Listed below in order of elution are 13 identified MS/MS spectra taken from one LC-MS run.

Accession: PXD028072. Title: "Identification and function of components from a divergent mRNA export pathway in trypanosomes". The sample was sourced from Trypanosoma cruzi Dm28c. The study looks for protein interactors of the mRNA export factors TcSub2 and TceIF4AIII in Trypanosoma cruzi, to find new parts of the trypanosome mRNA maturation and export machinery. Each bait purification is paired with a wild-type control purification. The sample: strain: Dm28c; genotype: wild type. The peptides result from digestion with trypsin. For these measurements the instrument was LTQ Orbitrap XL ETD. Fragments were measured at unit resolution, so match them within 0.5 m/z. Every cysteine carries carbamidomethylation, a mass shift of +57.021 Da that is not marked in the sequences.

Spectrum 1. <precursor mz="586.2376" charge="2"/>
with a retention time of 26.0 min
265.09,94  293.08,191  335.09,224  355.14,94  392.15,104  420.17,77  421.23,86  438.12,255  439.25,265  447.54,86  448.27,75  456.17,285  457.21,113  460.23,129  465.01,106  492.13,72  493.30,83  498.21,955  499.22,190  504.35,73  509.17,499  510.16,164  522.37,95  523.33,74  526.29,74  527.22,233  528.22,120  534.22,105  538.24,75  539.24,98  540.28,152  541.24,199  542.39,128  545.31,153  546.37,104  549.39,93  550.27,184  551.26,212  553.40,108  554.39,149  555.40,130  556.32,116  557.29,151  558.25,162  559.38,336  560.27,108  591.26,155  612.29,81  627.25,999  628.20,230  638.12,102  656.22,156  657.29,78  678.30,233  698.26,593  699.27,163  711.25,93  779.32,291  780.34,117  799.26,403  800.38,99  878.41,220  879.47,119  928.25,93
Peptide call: ENETAEYCR (prob. 99%)
Precursor mass error: -0.4 ppm | Explained intensity: 41% | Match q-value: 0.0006 | Order not fixed by the main ion series: E1-N2, C8-R9
Ion assignments: 335.09 y2, 355.14 b3-H2O, 456.17 b4-H2O, 457.21 b4-H2O iso1, 498.21 y3, 499.22 y3 iso1, 527.22 b5-H2O, 627.25 y4, 628.20 y4 iso1, 656.22 b6-H2O, 698.26 y5, 699.27 y5 iso1, 799.26 y6, 800.38 y6 iso1, 928.25 y7

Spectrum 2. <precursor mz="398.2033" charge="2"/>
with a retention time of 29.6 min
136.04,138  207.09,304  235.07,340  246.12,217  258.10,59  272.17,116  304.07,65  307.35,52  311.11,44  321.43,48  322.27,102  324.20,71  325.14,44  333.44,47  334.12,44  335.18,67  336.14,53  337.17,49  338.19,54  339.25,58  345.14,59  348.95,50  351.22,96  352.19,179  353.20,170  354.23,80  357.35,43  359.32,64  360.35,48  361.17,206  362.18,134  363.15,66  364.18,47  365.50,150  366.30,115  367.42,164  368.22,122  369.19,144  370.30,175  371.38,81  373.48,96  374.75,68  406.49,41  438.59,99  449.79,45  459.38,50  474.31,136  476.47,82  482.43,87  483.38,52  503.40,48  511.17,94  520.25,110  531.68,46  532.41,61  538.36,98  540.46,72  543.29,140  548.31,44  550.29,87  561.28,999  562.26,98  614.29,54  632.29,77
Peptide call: YASLDAR (prob. 99%)
Precursor mass error: -0.3 ppm | Explained intensity: 41% | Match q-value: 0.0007 | Order not fixed by the main ion series: A6-R7
Ion assignments: 207.09 a2, 235.07 b2, 246.12 y2, 304.07 b3-H2O, 322.27 b3, 361.17 y3, 474.31 y4, 543.29 y5-H2O, 550.29 b5, 561.28 y5, 562.26 y5 iso1, 614.29 y6-H2O, 632.29 y6

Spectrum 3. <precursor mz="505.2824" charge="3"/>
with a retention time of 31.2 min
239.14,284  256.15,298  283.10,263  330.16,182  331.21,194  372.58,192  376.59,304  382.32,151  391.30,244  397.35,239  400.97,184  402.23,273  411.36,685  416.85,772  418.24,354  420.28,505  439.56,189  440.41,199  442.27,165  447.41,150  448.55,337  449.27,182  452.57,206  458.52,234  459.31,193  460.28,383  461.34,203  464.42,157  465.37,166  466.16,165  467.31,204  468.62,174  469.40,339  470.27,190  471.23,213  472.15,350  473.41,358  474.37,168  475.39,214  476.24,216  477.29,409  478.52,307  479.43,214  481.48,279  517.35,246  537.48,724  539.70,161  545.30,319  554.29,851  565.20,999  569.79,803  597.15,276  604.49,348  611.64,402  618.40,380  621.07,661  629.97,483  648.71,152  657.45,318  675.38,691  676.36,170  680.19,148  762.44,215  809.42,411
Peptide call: VRPGSGPTSGTVSLAK (prob. 99%)
Precursor mass error: -0.4 ppm | Explained intensity: 24% | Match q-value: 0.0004 | Order not fixed by the main ion series: V1-R2, P3-G6, P7-T8, L14-K16
Ion assignments: 239.14 b2-NH3, 256.15 b2, 331.21 y3, 376.59 b8^2, 418.24 y4, 420.28 b9^2, 517.35 y5, 554.29 b6, 618.40 y6, 629.97 y14^2, 675.38 y7, 676.36 y7 iso1, 762.44 y8

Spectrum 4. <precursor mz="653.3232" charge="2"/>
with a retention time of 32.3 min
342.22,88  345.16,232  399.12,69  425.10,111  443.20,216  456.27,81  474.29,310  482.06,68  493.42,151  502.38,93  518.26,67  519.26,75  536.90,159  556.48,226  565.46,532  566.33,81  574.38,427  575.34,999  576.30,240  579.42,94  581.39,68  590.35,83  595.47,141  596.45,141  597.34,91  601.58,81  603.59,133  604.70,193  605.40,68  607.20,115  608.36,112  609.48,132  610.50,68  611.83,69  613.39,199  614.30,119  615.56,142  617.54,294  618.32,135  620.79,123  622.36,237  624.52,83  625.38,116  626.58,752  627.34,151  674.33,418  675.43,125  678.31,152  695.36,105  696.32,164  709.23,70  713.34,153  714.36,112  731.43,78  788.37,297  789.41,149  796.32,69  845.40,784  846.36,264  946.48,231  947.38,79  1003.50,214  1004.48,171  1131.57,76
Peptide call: GTGSGTGNVTEGLR (prob. 99%)
Precursor mass error: -0.2 ppm | Explained intensity: 53% | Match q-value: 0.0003 | Order not fixed by the main ion series: G1-T2, G3-S4, G12-L13
Ion assignments: 345.16 y3, 443.20 b6-H2O, 456.27 y4-H2O, 474.29 y4, 502.38 y10^2, 518.26 b7, 565.46 y12-H2O^2, 574.38 y12^2, 575.34 y5, 576.30 y5 iso1, 674.33 y6, 675.43 y6 iso1, 713.34 b9-H2O, 731.43 b9, 788.37 y7, 789.41 y7 iso1, 845.40 y8, 846.36 y8 iso1, 946.48 y9, 947.38 y9 iso1, 1003.50 y10, 1004.48 y10 iso1, 1131.57 b13

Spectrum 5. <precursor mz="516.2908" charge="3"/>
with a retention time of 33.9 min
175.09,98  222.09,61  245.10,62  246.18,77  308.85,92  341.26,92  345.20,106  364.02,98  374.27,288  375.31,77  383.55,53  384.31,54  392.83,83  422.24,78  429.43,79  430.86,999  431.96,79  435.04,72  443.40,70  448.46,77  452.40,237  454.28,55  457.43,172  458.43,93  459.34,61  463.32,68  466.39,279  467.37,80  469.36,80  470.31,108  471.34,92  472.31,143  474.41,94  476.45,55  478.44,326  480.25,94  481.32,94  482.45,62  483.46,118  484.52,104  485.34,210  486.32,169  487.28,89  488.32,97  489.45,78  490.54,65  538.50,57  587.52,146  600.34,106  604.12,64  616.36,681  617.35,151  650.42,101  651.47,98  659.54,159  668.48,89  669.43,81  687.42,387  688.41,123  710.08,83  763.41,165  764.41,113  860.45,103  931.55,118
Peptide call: KKLETSPFIEQAR (prob. 99%)
Precursor mass error: -0.6 ppm | Explained intensity: 50% | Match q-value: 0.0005 | Order not fixed by the main ion series: K2-T5, I9-E10
Ion assignments: 175.09 y1, 246.18 y2, 308.85 y5^2, 374.27 y3, 375.31 y3 iso1, 392.83 b7^2, 430.86 y7^2, 457.43 b8-H2O^2, 466.39 b8^2, 474.41 y8^2, 587.52 b10^2, 600.34 b5, 616.36 y5, 617.35 y5 iso1, 687.42 b6, 688.41 b6 iso1, 710.08 y12^2, 763.41 y6, 860.45 y7, 931.55 b8

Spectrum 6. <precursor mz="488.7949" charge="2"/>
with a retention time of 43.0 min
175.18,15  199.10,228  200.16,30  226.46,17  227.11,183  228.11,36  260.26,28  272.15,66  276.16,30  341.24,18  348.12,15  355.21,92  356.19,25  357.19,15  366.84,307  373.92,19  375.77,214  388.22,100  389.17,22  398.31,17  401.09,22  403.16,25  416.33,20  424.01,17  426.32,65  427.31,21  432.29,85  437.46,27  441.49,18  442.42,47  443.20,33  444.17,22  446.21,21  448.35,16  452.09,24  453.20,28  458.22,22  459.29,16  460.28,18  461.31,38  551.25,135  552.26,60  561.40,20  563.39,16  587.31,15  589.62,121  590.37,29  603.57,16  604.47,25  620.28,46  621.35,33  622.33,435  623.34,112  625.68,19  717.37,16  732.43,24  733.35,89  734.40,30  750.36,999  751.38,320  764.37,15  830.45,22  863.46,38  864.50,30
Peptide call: LLQAYGALK (prob. 99%)
Precursor mass error: -0.1 ppm | Explained intensity: 71% | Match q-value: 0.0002 | Order not fixed by the main ion series: G6-A7
Ion assignments: 199.10 a2, 227.11 b2, 260.26 y2, 276.16 y5^2, 355.21 b3, 356.19 b3 iso1, 375.77 y7^2, 388.22 y4, 389.17 y4 iso1, 426.32 b4, 427.31 b4 iso1, 432.29 y8^2, 551.25 y5, 552.26 y5 iso1, 622.33 y6, 623.34 y6 iso1, 717.37 b7, 733.35 y7-NH3, 734.40 y7-NH3 iso1, 750.36 y7, 751.38 y7 iso1, 830.45 b8, 863.46 y8

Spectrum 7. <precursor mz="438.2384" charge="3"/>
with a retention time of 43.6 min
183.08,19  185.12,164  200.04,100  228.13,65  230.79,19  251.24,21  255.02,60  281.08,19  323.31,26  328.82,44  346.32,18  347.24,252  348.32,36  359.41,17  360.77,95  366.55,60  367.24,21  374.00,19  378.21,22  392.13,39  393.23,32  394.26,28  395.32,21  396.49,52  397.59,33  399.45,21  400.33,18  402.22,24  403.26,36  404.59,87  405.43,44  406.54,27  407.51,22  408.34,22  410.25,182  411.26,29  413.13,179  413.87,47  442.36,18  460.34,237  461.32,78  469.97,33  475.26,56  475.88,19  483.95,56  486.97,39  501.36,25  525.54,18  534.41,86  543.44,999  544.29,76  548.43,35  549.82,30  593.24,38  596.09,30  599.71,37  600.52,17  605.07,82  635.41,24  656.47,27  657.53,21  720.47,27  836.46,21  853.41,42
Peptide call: NLLHDPYLTAR (prob. 99%)
Precursor mass error: -0.1 ppm | Explained intensity: 47% | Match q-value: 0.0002 | Order not fixed by the main ion series: N1-L2, H4-D5, P6-Y7, T9-R11
Ion assignments: 200.04 a2, 347.24 y3, 360.77 y6^2, 460.34 y4, 483.95 b8^2, 486.97 y8^2, 534.41 b9^2 or y9-H2O^2, 543.44 y9^2, 593.24 b5, 720.47 y6, 853.41 b7

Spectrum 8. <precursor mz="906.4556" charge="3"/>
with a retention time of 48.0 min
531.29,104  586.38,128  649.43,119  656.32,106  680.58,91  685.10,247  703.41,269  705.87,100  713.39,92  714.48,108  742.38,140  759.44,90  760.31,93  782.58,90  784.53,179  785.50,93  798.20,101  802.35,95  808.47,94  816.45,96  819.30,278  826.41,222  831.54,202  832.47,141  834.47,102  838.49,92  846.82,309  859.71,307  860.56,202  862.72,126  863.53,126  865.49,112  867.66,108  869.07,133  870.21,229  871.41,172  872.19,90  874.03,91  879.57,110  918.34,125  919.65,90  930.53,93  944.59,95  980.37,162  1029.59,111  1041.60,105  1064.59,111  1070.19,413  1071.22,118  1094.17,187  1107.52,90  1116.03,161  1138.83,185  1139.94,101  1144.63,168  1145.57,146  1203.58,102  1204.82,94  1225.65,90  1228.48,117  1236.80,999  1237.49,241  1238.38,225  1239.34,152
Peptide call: LQAEHYQGNNTFGIDVVKGDVADVK (prob. 99%)
Precursor mass error: -0.3 ppm | Explained intensity: 31% | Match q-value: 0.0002 | Order not fixed by the main ion series: L1-E4, Q7-N9, N10-I14, G19-D20, V21-D23, V24-K25
Ion assignments: 531.29 y5, 703.41 y7, 742.38 b6, 831.54 y8, 930.53 y9, 1029.59 y10, 1041.60 b9, 1070.19 y20^2, 1094.17 b20^2, 1138.83 y21^2, 1144.63 y11, 1145.57 y11 iso1, 1236.80 b23^2

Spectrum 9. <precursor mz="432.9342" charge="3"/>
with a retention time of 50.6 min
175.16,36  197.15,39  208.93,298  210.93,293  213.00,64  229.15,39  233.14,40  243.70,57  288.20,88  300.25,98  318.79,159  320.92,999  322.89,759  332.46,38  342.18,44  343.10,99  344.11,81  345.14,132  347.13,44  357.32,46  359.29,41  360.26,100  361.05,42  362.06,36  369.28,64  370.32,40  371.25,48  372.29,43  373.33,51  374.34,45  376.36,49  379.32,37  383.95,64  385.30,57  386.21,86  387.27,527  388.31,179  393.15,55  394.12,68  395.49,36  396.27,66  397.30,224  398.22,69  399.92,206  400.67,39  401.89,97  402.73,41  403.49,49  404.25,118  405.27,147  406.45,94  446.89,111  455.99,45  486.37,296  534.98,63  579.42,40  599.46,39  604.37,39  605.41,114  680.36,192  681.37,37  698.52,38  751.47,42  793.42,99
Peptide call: EEKPTLLVVLR (prob. 99%)
Precursor mass error: -0.4 ppm | Explained intensity: 24% | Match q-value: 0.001 | Order not fixed by the main ion series: E1-L6
Ion assignments: 175.16 y1, 288.20 y2, 300.25 y5^2, 359.29 a3, 387.27 y3 or b3, 397.30 b7-H2O^2, 446.89 b8-H2O^2 or y8-H2O^2, 486.37 y4, 599.46 y5, 680.36 b6-H2O, 698.52 b6, 793.42 b7-H2O

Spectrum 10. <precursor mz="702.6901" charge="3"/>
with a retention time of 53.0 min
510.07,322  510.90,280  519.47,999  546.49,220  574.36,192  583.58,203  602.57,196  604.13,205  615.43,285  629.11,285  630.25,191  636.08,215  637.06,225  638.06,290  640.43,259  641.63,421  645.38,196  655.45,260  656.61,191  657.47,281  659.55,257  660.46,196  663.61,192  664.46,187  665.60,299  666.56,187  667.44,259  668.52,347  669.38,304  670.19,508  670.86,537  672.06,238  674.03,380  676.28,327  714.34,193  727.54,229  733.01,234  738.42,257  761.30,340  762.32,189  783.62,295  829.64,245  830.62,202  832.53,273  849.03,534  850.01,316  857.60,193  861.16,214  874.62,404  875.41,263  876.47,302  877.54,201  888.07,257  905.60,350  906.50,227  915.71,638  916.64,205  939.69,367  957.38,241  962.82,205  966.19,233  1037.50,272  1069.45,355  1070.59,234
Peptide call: SLMNGPVAADIPDSPPPAAASK (prob. 90%)
Precursor mass error: +1.0 ppm | Explained intensity: 15% | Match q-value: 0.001 | Order not fixed by the main ion series: S1-M3, N4-I11, P12-S14, P15-K22
Ion assignments: 519.47 y11^2, 641.63 b13^2 or y7, 738.42 y8, 888.07 y19^2, 1037.50 y11, 1069.45 b11, 1070.59 b11 iso1

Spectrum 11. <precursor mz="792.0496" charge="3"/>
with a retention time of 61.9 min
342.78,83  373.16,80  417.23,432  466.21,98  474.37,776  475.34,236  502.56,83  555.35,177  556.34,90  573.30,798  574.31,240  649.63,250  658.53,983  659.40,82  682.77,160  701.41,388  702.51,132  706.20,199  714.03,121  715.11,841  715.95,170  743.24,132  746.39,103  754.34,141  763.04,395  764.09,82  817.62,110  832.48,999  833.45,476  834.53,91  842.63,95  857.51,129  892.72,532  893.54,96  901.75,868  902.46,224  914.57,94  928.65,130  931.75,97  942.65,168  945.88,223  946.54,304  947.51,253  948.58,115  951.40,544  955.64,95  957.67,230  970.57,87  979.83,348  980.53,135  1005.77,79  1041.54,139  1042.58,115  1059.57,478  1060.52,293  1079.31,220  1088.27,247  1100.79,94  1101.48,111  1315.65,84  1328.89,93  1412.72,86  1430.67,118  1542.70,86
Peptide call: TVNEEPFELPDGTIMQVGNQR (prob. 99%)
Precursor mass error: -0.0 ppm | Explained intensity: 66% | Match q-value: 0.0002 | Order not fixed by the main ion series: T1-F7, P10-I14, Q16-V17, N19-Q20
Ion assignments: 417.23 y3, 474.37 y4, 475.34 y4 iso1, 555.35 b5-H2O or y5-H2O, 573.30 y5 or b5, 658.53 y12^2, 701.41 y6, 702.51 y6 iso1, 715.11 y13^2, 763.04 b14-H2O^2, 817.62 b7, 832.48 y7, 833.45 y7 iso1, 892.72 b16-H2O^2 or y16-H2O^2, 901.75 y16^2 or b16^2, 946.54 b8, 951.40 b17^2, 970.57 b18-H2O^2, 979.83 b18^2, 1041.54 b9-H2O, 1059.57 b9, 1060.52 b9 iso1, 1100.79 b20^2, 1315.65 y12, 1542.70 b14

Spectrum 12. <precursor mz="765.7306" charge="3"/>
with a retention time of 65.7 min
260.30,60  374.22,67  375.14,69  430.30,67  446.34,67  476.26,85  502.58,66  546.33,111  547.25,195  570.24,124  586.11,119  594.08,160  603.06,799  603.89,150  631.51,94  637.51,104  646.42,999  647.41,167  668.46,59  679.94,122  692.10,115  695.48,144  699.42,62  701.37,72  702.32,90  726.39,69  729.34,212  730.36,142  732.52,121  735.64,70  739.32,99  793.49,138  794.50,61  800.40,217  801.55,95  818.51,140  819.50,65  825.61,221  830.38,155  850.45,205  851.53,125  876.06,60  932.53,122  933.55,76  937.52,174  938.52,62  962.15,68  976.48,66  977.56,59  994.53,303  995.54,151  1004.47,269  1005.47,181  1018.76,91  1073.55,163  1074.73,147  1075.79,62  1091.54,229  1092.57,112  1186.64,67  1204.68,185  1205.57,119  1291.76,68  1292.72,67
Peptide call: (pyro)-QHNIAVTAWSPLGSGYEAGILK (prob. 99%)
Precursor mass error: +0.2 ppm | Explained intensity: 69% | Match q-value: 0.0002 | Order not fixed by the main ion series: Q1-I4, P11-L12, Y16-A18, L21-K22
Ion assignments: 260.30 y2, 374.22 b7^2, 430.30 y4, 476.26 b4, 546.33 b10^2, 547.25 b5, 603.06 y12^2, 637.51 y13-H2O^2, 646.42 y13^2 or b6, 679.94 b13^2, 729.34 b7-H2O, 739.32 y14^2, 793.49 y7, 794.50 y7 iso1, 800.40 b8-H2O, 801.55 b8-H2O iso1, 818.51 b8, 819.50 b8 iso1, 825.61 y16^2, 850.45 y8, 851.53 y8 iso1, 937.52 y9, 938.52 y9 iso1, 962.15 b19^2, 994.53 y10, 995.54 y10 iso1, 1004.47 b9, 1005.47 b9 iso1, 1018.76 b20^2, 1073.55 b10-H2O, 1091.54 b10, 1186.64 y12-H2O, 1204.68 y12, 1205.57 y12 iso1, 1291.76 y13, 1292.72 y13 iso1

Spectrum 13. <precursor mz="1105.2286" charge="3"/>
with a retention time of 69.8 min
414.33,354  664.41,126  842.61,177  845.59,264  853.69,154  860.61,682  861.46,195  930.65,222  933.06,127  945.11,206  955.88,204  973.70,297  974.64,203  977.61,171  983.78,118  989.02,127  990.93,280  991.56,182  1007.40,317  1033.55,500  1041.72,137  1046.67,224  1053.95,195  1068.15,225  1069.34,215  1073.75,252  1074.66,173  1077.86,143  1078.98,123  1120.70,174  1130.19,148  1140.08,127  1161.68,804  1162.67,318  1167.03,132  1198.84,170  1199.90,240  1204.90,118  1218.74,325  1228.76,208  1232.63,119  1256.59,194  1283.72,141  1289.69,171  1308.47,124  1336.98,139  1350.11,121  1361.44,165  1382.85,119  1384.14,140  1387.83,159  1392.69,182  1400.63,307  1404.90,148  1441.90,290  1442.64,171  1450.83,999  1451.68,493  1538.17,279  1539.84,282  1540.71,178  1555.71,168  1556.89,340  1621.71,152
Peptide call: VYYLDPTDNLLKDPVYATASTLDETTPLGK (prob. 90%)
Precursor mass error: -0.4 ppm | Explained intensity: 43% | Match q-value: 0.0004 | Order not fixed by the main ion series: V1-Y16, A17-T18, D23-E24, P27-K30
Ion assignments: 414.33 y4, 842.61 y8-H2O, 860.61 y8, 861.46 y8 iso1, 955.88 b16^2, 973.70 y9, 974.64 y9 iso1, 1041.72 b18^2, 1068.15 b19-H2O^2, 1120.70 b20^2, 1161.68 y11, 1162.67 y11 iso1, 1218.74 b22-H2O^2, 1232.63 y12, 1289.69 b11-H2O, 1350.11 b24^2, 1387.83 y14-NH3, 1400.63 b25^2, 1404.90 y14, 1441.90 b26-H2O^2, 1450.83 b26^2